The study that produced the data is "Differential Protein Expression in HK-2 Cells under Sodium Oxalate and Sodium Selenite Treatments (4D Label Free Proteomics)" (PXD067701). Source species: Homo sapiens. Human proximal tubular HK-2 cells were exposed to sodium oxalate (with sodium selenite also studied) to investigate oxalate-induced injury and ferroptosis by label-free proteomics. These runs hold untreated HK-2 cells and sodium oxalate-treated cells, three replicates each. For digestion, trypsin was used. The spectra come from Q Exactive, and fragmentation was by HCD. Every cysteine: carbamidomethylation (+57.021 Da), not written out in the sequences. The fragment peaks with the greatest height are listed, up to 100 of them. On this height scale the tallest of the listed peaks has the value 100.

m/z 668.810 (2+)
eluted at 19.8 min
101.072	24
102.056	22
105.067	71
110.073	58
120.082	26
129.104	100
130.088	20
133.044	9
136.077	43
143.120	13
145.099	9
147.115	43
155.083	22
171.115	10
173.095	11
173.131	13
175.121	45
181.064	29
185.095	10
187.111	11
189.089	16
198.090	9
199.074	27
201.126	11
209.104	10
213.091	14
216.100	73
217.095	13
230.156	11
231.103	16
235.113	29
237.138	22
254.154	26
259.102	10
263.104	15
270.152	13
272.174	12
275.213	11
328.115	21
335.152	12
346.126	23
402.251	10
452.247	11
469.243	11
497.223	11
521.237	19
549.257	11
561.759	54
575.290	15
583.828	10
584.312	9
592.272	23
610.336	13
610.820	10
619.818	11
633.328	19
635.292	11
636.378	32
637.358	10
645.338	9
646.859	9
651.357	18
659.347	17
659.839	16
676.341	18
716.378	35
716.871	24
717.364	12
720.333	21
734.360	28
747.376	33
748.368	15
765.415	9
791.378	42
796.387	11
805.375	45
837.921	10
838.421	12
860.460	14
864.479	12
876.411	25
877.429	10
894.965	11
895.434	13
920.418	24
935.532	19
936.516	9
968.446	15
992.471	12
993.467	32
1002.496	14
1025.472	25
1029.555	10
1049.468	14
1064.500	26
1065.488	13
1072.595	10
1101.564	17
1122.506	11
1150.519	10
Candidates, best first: {"VSTEEAQAWCR": 0.90}
Elemental formula: C55H85N17O20S
Calculated mass: 1335.5877 Da
Cleavages seen: 9 of 10
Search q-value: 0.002
Protein: Ras-related protein Rab-9A (RAB9A, P51151)
Organism: Homo sapiens
Cleavage: one end was not made by the enzyme
Residues the ladder does not order: V1-S2
Peak identities: 101.072 is imm(Q) | 102.056 is imm(E) | 133.044 is imm(C(cam)) | 175.121 is y1 | 187.111 is b2 | 270.152 is b3-H2O | 335.152 is y2 | 521.237 is y3 | 592.272 is y4 | 720.333 is y5 | 791.378 is y6 | 920.418 is y7 | 1049.468 is y8 | 1150.519 is y9